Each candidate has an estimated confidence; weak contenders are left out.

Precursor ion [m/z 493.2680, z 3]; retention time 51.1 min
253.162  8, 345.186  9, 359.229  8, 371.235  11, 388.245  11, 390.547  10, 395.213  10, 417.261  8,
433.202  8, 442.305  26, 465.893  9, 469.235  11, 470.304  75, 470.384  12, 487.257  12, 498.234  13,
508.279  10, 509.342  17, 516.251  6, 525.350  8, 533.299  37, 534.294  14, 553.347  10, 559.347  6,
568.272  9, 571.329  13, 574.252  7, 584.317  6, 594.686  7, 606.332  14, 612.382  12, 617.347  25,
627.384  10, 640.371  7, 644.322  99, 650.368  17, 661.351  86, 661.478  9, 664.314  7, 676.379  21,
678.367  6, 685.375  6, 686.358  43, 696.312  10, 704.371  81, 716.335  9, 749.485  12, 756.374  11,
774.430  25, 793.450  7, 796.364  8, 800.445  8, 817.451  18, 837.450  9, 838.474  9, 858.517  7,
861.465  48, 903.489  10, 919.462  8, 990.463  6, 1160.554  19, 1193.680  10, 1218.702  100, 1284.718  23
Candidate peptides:
1) RLTVM[Oxidation]SLQESGLK (0.99)
Modified residues: oxidation on M5; Elemental formula: C62H112N18O21S; Mass error: -10.0 ppm; Share of listed intensity explained: 51%; Cleavages seen: 6 of 12; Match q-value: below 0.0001; Protein: Filamin-B (FLNB, O75369); Position in protein: 2289-2301; Precursor neutral mass: 1476.782 Da; Order not fixed by the main ion series: R1-T3, E9-K13
Interpreted peaks: 253.162 [b2-NH3+], 371.235 [b3+], 470.304 [b4+], 487.257 [p-H2O+++], 533.299 [y5+], 617.347 [b5+], 640.371 [b6-CH4SO+], 644.322 [y6-NH3+], 661.351 [y6+], 676.379 [a6+], 686.358 [b6-H2O+], 704.371 [b6+], 774.430 [y7+], 800.445 [b7-NH3+], 817.451 [b7+], 861.465 [y8+]

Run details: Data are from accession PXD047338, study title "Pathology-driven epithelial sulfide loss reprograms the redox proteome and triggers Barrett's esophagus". Sample source (organism): Homo sapiens. Conditions of this sample: material: esophageal biopsy. Digestion was done with trypsin. Run on timsTOF Pro 2.